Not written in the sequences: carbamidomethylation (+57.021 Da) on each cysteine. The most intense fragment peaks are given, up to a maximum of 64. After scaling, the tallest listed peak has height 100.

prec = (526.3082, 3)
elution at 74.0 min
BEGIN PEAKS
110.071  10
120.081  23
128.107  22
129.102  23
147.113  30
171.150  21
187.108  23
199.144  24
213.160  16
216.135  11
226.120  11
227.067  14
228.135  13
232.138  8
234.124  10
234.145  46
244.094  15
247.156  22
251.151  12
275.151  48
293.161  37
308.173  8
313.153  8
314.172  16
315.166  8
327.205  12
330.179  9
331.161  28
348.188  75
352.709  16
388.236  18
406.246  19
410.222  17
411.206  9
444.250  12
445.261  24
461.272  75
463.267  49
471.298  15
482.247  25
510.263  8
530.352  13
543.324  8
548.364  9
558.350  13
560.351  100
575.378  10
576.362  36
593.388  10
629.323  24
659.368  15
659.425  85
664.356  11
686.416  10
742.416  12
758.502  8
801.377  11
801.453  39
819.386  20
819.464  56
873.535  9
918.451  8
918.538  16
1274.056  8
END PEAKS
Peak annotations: 147.113: y1, 234.145: y2, 348.188: y3, 461.272: y4, 293.161: b2, 406.246: b3, 463.267: b4, 232.138: b4++, 352.709: b6++, 410.222: b7++, 129.102: y1-H2O, 216.135: y2-H2O, 330.179: y3-H2O, 331.161: y3-NH3, 444.250: y4-NH3, 275.151: b2-H2O, 388.236: b3-H2O, 445.261: b4-H2O, 128.107: a1, 171.150: int(VV-CO), 199.144: int(VV), 213.160: int(VL), 228.135: int(LN), 244.094: int(QD), 251.151: int(HL), 308.173: int(HLG), 314.172: int(DVV), 315.166: int(LNS), 327.205: int(VLN), 110.071: H immonium
Best match: [Acetyl]-LHLGLQDVVVLNSK
How sure: very strong
Calculated monoisotopic mass: 1575.8984 Da
Precursor error: +2.7 ppm
Share of listed intensity explained: 51%
Precursor neutral mass: 1575.903 Da
Residues the ladder does not order: L1-H2, L5-Q6

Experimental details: Sample: Homo sapiens. Sample details: clinical group: histologically normal; time: adult; material: adrenal gland; extract: SDS-PAGE gel protein fractionation; method: gel fractionation, LTQ Orbitrap Elite; fraction: 14. The proteins underwent trypsin digestion. Ions fragmented via HCD.